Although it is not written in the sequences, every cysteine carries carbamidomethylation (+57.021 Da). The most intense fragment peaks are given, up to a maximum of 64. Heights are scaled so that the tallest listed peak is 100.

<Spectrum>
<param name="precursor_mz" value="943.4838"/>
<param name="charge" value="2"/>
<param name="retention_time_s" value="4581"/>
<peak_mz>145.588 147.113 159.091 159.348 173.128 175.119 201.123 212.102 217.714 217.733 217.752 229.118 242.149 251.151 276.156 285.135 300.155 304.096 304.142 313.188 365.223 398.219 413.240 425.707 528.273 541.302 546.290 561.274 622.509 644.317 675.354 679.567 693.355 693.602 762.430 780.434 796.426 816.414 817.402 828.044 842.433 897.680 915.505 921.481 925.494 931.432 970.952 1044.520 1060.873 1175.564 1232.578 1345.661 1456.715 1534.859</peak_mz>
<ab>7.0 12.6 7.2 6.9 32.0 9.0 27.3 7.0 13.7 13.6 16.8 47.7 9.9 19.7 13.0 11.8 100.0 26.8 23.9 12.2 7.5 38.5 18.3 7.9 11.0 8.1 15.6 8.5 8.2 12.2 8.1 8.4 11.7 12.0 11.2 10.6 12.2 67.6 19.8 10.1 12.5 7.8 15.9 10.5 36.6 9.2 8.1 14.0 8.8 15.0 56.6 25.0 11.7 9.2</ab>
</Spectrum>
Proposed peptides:
* DLAIQLGMLDPAEKDEK	0.99
Modified residues: none; Molecular formula: C81H136N20O29S; Error: +1.5 ppm; Bond coverage: 11 of 16; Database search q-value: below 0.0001; Observed mass: 1884.953 Da; Residues whose order the peaks leave open: D1-L2, P11-D15
Marked peaks: 147.113 = y1 +K | 276.156 = y2 +E | 816.414 = y7 | 931.432 = y8 +D | 1044.520 = y9 +L | 1175.564 = y10 +M | 1232.578 = y11 +G | 1345.661 = y12 +L | 229.118 = b2 +DL | 300.155 = b3 +A | 413.240 = b4 +I | 541.302 = b5 +Q | 842.433 = b8 +LGM | 1456.715 = y13-NH3 | 201.123 = a2 | 242.149 = int. IQ | 313.188 = int. AIQ

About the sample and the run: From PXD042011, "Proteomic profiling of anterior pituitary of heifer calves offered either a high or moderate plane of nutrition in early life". The sample was obtained from Bos taurus. The sample: material: anterior pituitary; time: 21 weeks of age. The proteins were cleaved with trypsin. How were the spectra acquired? On Q Exactive HF, using HCD.